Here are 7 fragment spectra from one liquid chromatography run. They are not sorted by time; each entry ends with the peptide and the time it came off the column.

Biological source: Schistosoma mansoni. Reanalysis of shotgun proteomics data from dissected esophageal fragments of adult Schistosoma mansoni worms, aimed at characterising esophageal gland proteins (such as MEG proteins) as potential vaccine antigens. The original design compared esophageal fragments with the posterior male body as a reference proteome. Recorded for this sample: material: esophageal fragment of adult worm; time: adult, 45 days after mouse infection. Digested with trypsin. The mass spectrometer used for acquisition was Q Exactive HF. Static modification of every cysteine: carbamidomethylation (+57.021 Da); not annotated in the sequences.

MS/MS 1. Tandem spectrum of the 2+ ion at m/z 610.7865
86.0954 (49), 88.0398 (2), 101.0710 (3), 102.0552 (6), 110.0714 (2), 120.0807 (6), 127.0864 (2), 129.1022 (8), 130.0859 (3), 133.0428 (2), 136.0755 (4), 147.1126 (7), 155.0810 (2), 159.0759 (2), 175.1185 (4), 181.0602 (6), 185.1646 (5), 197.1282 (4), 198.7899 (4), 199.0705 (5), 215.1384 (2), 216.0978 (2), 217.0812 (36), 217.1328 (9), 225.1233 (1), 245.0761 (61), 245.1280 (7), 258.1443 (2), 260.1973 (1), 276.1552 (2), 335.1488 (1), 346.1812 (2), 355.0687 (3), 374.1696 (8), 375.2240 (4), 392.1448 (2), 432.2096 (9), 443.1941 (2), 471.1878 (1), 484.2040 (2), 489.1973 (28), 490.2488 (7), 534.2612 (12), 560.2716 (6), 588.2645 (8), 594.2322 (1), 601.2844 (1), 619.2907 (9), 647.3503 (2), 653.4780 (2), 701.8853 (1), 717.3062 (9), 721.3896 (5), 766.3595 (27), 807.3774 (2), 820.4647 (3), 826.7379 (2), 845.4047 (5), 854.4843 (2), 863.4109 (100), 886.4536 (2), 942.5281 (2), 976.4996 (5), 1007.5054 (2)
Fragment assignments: 147.1126 = y1 | 276.1552 = y2 | 375.2240 = y3 | 490.2488 = y4 | 619.2907 = y5 | 766.3595 = y6 | 863.4109 = y7 | 432.2096 = y7++ | 976.4996 = y8 | 245.0761 = b2 | 129.1022 = y1-H2O | 130.0859 = y1-NH3 | 258.1443 = y2-H2O | 601.2844 = y5-H2O | 845.4047 = y7-H2O | 88.0398 = a1 | 217.0812 = a2 | 217.1328 = internal PF-CO | 245.1280 = internal PF | 374.1696 = internal PFE | 392.1448 = internal FED | 489.1973 = internal PFED | 588.2645 = internal PFEDV | 717.3062 = internal PFEDVE | 86.0954 = immonium L/I | 102.0552 = immonium E | 120.0807 = immonium F
Call: DEIPFEDVEK (near certain, 99%)
RT: 53.1 min

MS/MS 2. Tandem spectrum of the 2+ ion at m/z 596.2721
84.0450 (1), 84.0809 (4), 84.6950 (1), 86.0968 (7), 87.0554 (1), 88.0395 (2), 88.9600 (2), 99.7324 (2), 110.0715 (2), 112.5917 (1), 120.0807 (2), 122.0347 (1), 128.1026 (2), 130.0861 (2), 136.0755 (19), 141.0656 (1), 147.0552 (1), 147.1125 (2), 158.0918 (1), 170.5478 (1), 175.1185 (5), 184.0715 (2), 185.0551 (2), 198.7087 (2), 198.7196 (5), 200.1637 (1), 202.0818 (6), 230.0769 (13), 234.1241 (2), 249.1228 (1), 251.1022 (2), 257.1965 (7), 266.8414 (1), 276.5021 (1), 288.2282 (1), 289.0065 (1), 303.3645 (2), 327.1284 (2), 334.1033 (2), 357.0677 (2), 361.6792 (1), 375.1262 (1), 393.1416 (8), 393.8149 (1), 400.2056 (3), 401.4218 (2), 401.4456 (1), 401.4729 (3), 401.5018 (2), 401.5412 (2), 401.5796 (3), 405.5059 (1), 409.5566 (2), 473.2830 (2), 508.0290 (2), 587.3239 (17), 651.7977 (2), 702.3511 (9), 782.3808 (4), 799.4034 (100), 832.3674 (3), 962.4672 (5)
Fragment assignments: 175.1185 = y1 | 473.2830 = y4 | 587.3239 = y5 | 702.3511 = y6 | 799.4034 = y7 | 400.2056 = y7++ | 962.4672 = y8 | 230.0769 = b2 | 393.1416 = b3 | 158.0918 = y1-NH3 | 782.3808 = y7-NH3 | 375.1262 = b3-H2O | 87.0554 = a1 | 202.0818 = a2 | 327.1284 = internal PDN | 84.0450 = immonium Q-NH3 | 86.0968 = immonium L/I | 88.0395 = immonium D | 136.0755 = immonium Y
Call: NDYPDNLQGR (near certain, 99%)
RT: 31.7 min

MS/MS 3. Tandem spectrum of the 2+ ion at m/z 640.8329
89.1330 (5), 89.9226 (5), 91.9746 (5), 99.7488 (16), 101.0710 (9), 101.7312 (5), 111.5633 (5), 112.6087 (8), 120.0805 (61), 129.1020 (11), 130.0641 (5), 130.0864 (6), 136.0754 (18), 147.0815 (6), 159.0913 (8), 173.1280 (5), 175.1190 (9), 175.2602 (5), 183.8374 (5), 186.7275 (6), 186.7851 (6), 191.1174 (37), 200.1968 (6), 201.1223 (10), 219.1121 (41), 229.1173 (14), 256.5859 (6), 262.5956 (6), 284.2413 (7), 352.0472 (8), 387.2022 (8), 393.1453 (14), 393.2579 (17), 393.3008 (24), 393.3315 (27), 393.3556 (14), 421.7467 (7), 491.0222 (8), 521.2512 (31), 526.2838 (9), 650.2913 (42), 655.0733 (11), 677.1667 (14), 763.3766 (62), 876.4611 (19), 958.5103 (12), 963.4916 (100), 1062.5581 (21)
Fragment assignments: 175.1190 = y1 | 521.2512 = y5 | 650.2913 = y6 | 763.3766 = y7 | 876.4611 = y8 | 963.4916 = y9 | 1062.5581 = y10 | 219.1121 = b2 | 387.2022 = b4-H2O | 191.1174 = a2 | 173.1280 = internal SL-CO | 201.1223 = internal SL | 120.0805 = immonium F
Call: FAVSLLEAMSGR (near certain, 99%)
RT: 71.9 min

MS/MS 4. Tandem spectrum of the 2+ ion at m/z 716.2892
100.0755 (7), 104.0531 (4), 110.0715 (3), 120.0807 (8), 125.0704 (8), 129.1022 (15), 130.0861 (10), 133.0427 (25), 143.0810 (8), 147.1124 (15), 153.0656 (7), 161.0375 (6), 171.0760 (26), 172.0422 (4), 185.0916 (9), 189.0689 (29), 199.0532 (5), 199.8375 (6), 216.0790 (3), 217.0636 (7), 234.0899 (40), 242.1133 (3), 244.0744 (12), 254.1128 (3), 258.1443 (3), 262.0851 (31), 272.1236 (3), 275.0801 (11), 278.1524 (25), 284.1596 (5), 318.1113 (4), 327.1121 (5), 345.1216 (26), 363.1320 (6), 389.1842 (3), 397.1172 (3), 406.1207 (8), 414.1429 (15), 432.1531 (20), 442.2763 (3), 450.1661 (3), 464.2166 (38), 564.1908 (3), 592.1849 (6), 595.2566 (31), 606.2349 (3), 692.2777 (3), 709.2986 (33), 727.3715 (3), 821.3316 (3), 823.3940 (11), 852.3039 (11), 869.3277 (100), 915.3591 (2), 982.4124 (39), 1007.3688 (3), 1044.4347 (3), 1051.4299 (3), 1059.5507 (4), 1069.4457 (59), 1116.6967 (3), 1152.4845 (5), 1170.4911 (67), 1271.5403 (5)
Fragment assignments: 147.1124 = y1 | 278.1524 = y2 | 464.2166 = y4 | 595.2566 = y5 | 709.2986 = y6 | 869.3277 = y7 | 982.4124 = y8 | 1069.4457 = y9 | 1170.4911 = y10 | 1271.5403 = y11 | 262.0851 = b2 | 363.1320 = b3 | 450.1661 = b4 | 129.1022 = y1-H2O | 130.0861 = y1-NH3 | 389.1842 = y3-H2O | 692.2777 = y6-NH3 | 852.3039 = y7-NH3 | 1051.4299 = y9-H2O | 1152.4845 = y10-H2O | 244.0744 = b2-H2O | 345.1216 = b3-H2O | 432.1531 = b4-H2O | 1007.3688 = b9-H2O | 133.0427 = a1 | 234.0899 = a2 | 189.0689 = internal MG | 275.0801 = internal CN | 318.1113 = internal MGE | 406.1207 = internal CNM | 104.0531 = immonium M
Call: CTTSICNMGEMK (near certain, 99%)
RT: 37.0 min

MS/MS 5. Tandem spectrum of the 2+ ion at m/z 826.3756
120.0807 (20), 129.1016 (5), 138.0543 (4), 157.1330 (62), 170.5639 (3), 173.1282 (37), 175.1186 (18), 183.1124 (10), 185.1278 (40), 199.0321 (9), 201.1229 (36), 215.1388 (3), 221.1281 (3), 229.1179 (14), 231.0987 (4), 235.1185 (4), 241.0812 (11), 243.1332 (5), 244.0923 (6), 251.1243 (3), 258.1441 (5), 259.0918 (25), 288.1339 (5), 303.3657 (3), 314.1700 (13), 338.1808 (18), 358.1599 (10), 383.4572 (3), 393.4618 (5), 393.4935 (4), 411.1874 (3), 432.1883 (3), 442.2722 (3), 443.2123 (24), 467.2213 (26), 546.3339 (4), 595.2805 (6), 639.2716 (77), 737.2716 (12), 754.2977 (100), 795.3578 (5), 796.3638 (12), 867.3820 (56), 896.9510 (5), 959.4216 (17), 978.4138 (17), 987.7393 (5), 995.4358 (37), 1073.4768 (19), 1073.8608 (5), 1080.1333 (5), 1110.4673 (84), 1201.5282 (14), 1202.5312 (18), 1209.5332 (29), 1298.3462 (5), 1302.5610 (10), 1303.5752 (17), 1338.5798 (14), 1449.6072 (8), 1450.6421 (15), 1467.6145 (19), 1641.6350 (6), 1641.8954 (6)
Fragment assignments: 175.1186 = y1 | 338.1808 = y2 | 467.2213 = y3 | 639.2716 = y5 | 754.2977 = y6 | 867.3820 = y7 | 995.4358 = y8 | 1110.4673 = y9 | 1209.5332 = y10 | 1338.5798 = y11 | 1467.6145 = y12 | 185.1278 = b2 | 314.1700 = b3 | 443.2123 = b4 | 737.2716 = y6-NH3 | 978.4138 = y8-NH3 | 1449.6072 = y12-H2O | 157.1330 = a2 | 201.1229 = internal EV-CO | 215.1388 = internal IE-CO | 229.1179 = internal EV | 231.0987 = internal EE-CO | 241.0812 = internal EE-H2O | 243.1332 = internal IE | 244.0923 = internal DQ | 259.0918 = internal EE | 358.1599 = internal EEV
Call: AIEEVDQLDGDEYR (near certain, 99%)
RT: 46.9 min

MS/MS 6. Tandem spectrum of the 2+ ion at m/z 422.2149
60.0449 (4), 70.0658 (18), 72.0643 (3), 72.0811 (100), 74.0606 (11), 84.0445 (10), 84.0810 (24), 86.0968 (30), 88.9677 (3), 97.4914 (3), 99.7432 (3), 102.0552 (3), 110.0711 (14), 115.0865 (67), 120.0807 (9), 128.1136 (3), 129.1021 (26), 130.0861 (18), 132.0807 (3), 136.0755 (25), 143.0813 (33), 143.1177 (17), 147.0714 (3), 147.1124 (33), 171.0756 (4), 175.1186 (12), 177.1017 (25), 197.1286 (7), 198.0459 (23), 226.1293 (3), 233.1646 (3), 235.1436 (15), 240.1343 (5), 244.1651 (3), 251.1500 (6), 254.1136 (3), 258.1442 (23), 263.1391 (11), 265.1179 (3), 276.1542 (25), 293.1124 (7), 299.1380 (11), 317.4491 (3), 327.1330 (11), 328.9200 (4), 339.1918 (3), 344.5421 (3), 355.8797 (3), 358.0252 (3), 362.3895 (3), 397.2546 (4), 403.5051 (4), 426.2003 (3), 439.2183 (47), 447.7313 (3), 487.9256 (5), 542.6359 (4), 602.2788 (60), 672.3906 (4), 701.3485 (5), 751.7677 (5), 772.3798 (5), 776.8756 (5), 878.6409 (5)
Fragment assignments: 147.1124 = y1 | 276.1542 = y2 | 439.2183 = y3 | 602.2788 = y4 | 701.3485 = y5 | 772.3798 = y6 | 143.0813 = b2 | 129.1021 = y1-H2O | 130.0861 = y1-NH3 | 258.1442 = y2-H2O | 115.0865 = a2 | 235.1436 = internal VY-CO | 263.1391 = internal VY | 265.1179 = internal YE-CO | 293.1124 = internal YE | 299.1380 = internal YY-CO | 327.1330 = internal YY | 426.2003 = internal VYY | 72.0811 = immonium V | 84.0445 = immonium E-H2O | 84.0810 = immonium K-NH3 | 102.0552 = immonium E | 136.0755 = immonium Y
Call: AAVYYEK (near certain, 99%)
RT: 25.1 min

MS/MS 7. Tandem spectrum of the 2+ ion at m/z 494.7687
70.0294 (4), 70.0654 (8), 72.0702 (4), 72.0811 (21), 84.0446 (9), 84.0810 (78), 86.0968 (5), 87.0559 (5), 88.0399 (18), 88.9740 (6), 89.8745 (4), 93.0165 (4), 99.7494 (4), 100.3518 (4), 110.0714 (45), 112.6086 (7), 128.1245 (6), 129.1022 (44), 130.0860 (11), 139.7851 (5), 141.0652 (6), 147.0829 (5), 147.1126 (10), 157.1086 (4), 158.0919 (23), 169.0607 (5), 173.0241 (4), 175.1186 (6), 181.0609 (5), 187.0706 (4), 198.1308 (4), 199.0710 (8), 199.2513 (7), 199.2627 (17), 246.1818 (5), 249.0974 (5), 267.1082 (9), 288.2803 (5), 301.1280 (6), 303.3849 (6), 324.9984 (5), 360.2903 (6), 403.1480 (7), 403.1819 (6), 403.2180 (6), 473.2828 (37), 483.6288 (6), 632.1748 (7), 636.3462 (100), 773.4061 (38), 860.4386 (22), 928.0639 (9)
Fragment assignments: 175.1186 = y1 | 473.2828 = y4 | 636.3462 = y5 | 773.4061 = y6 | 860.4386 = y7 | 157.1086 = y1-H2O | 158.0919 = y1-NH3 | 301.1280 = internal HY | 84.0446 = immonium Q-NH3 | 84.0810 = immonium K-NH3 | 86.0968 = immonium L/I | 110.0714 = immonium H
Call: KSHYGIQR (near certain, 99%)
RT: 19.3 min